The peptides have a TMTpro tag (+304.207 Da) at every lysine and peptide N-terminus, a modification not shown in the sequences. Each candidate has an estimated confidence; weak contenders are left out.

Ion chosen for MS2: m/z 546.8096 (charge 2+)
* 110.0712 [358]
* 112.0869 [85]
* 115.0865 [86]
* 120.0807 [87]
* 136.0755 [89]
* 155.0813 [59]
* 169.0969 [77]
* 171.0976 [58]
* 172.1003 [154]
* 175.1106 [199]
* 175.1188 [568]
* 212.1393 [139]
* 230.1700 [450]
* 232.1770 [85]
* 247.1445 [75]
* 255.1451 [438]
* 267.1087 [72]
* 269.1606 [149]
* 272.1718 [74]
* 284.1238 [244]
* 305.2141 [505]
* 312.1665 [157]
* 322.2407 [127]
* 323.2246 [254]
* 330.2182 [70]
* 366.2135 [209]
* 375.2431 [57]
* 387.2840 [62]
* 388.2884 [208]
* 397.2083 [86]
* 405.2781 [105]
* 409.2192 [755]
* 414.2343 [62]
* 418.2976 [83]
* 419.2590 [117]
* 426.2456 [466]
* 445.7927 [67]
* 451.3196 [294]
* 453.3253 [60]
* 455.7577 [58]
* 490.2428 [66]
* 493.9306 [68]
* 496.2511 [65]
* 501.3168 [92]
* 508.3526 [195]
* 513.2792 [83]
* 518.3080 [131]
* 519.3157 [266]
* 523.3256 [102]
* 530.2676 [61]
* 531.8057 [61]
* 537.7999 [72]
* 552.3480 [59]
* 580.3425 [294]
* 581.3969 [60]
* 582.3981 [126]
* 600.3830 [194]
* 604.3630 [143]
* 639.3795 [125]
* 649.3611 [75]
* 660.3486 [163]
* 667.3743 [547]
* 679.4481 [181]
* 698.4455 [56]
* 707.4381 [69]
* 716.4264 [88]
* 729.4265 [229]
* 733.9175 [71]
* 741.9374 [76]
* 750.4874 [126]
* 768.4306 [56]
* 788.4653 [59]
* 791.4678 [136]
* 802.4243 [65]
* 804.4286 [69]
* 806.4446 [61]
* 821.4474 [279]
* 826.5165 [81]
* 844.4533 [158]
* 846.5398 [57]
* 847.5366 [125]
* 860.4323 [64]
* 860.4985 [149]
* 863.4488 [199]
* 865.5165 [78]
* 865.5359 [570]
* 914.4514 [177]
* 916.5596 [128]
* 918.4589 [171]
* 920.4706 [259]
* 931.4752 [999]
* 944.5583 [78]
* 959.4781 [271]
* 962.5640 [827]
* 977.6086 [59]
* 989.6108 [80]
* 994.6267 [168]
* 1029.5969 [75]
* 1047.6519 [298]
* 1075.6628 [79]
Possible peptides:
  QFSPGPR: fairly high, 95%
PTMs: only the fixed ones; Formula: C43[13C]7H78N12[15N]2O13; Calculated mass: 1091.6048 Da; Error: -0.2 ppm; Intensity explained: 30%; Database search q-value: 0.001; From protein: Neurobeachin (Nbea, Q9EPN1); Protein positions: 1309-1315; Precursor neutral mass: 1091.605 Da
Peak assignments: 175.1188 y1; 272.1718 y2; 426.2456 y4; 513.2792 y5; 660.3486 y6; 580.3425 b2; 667.3743 b3; 821.4474 b5; 255.1451 y2-17; 312.1665 y3-17; 409.2192 y4-17; 496.2511 y5-17; 649.3611 b3-18; 804.4286 b5-17; 405.2781 a1; 552.3480 a2; 639.3795 a3; 537.7999 prec-18^2+; 112.0869 imm R-17; 120.0807 imm F; 305.2141 intact tag

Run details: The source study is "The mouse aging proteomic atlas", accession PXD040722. Derived from Mus musculus. The sample: strain: C57BL/6J; genotype: wild type; mixed in run: ages 6, 15, 24 and 30 months. The protein sample was treated with trypsin for digestion. For these measurements the instrument was Orbitrap Fusion Lumos.